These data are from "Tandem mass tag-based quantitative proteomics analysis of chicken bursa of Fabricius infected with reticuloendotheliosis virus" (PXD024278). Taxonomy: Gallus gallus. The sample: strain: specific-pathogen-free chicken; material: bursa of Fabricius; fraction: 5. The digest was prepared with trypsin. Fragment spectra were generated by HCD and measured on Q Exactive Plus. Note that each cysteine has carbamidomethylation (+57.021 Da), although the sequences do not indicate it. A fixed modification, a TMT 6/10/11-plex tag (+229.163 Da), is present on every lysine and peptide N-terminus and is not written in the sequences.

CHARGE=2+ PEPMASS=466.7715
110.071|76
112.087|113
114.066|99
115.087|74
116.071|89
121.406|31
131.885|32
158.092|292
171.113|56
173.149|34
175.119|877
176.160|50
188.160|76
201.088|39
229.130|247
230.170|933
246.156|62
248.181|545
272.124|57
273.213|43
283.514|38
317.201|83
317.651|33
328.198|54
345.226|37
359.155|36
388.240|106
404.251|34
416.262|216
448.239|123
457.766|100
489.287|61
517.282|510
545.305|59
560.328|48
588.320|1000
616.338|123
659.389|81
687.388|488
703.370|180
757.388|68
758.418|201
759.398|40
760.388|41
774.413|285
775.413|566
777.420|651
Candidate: SAEAVAR
ID confidence: very high
Modified residues: only the fixed ones; Molecular formula: C36[13C]4H70N11[15N]O13; Precursor error: -0.6 ppm; Protein: Calcium-transporting ATPase (ATP2B4, A0A1D5PJX0); Location: 38-44; Neutral mass: 931.528 Da; Stretches of unproven order: none
Peaks accounted for:
112.087,R-NH3 immonium
158.092,y1-NH3
171.113,int. AV
175.119,y1
201.088,int. AE
229.130,y2-NH3
230.170,whole tag
246.156,y2
272.124,int. AEA
317.201,b1
328.198,y3-NH3
345.226,y3
388.240,b2
416.262,y4
457.766,precursor-H2O++
489.287,a3
517.282,b3
545.305,y5
560.328,a4
588.320,b4
616.338,y6
659.389,a5
687.388,b5
758.418,b6